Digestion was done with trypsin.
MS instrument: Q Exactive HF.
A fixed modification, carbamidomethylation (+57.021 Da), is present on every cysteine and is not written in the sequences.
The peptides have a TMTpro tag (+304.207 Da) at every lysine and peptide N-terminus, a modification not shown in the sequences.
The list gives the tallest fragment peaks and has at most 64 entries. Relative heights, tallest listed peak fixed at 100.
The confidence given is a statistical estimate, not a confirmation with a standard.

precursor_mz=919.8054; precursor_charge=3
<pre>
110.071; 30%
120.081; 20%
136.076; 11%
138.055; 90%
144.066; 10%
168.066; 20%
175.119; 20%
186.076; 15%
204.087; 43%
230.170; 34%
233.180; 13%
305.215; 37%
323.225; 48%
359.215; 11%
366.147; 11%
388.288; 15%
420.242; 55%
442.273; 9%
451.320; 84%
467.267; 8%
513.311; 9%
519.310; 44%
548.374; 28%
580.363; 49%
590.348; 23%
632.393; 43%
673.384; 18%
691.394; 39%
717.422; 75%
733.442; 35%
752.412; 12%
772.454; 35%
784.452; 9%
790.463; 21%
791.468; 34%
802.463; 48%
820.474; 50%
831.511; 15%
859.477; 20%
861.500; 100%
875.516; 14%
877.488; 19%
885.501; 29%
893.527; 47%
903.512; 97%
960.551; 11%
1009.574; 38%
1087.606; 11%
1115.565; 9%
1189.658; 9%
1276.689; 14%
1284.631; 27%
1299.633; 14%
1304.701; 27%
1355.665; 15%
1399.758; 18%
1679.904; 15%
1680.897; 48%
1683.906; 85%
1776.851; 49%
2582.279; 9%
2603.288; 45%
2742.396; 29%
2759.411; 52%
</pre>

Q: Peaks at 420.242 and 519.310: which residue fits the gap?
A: The step is 99.068; valine (V) has residue mass 99.068 and matches it.

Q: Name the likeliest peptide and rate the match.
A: DVATVAFCDAQSTQEIHEK
Estimated confidence: 0.99
Next best: -

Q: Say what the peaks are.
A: 110.07 immonium H, 120.08 immonium F, 305.22 intact tag, 359.22 y3++, 420.24 b1, 451.32 y1, 519.31 b2, 580.36 y2, 590.35 b3, 673.38 b4-H2O, 691.39 b4, 717.42 y3, 772.45 b5-H2O, 790.46 b5, 861.50 b6, 1087.61 y6